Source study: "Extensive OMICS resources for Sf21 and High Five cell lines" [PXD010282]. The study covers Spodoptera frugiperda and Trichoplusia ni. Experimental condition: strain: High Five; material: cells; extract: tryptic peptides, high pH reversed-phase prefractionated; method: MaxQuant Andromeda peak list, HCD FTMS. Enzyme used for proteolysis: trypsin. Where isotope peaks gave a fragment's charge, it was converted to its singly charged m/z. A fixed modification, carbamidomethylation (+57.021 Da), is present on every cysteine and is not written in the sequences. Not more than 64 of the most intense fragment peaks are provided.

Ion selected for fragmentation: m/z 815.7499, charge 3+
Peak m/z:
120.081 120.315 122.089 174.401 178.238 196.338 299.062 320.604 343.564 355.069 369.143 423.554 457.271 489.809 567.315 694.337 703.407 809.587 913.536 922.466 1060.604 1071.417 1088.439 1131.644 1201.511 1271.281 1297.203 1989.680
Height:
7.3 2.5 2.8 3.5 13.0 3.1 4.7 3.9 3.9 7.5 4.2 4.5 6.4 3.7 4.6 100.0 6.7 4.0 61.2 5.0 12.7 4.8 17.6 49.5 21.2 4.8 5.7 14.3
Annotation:
| m/z | ion |
|---|---|
| 913.54 | y8 |
| 1131.64 | y10 |
| 1201.51 | b11 |
| 1088.44 | b10 |
| 1060.60 | y9 |
| 120.08 | immonium F |
| 703.41 | y6 |
| 457.27 | y8^2+ |
| 1071.42 | b10-NH3 |
| 567.32 | internal PLDLQ |
| 122.09 | y2-NH3^2+ |
Candidate sequences:
1) LADNMENGENLIAFPLDLQSLK (prob. 0.90)
Mods: none; Formula: C107H173N27O36S; Intensity explained: 51%; Bond coverage: 6 of 21; Species: Trichoplusia ni; Measured neutral mass: 2444.228 Da